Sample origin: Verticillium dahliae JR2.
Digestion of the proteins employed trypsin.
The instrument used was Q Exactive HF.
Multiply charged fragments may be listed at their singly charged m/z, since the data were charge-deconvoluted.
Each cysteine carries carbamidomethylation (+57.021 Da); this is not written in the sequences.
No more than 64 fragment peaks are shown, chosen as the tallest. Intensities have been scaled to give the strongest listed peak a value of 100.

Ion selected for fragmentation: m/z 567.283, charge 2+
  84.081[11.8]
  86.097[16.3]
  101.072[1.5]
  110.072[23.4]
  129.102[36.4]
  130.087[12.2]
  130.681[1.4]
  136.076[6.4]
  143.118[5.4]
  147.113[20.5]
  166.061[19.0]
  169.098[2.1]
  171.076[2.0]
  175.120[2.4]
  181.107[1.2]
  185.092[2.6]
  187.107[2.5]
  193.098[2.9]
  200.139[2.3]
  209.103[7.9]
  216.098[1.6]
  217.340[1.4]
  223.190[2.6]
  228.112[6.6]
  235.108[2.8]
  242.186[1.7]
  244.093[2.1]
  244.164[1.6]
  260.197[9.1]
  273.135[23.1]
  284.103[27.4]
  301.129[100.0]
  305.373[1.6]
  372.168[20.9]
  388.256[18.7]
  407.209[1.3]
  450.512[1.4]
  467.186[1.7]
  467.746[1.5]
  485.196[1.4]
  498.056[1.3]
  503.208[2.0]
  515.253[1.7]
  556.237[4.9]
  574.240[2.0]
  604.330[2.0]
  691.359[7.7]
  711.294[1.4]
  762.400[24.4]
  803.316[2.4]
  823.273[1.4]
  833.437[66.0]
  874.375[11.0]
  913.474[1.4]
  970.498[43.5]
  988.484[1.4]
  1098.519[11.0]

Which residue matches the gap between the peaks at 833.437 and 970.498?
The distance between the peaks is 137.061, which fits the residue mass of histidine (H), 137.059.

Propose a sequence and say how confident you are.
YHAASTDGAIK
How sure: high

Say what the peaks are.
mz,ion
84.081,immonium K-NH3
86.097,immonium L/I
110.072,immonium H
129.102,y1-H2O+
130.087,y1-NH3+
136.076,immonium Y
147.113,y1+
181.107,HA-CO internal
209.103,HA internal
242.186,y2-H2O+
244.093,DGA internal
260.197,y2+
273.135,a2+
301.129,b2+
372.168,b3+
388.256,y4+
604.330,y6+
691.359,y7+
762.400,y8+
833.437,y9+
874.375,b9+
970.498,y10+

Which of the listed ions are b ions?
b2, b3 and b9.

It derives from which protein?
Ornithine aminotransferase (BJF96_g1823, A0A2J8F4Y4), residues 19 to 29.

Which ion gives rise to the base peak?
m/z 301.129 is b2+: the first 2 residues (YH), charge 1+.

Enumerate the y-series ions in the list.
y1, y2, y4, y6, y7, y8, y9 and y10.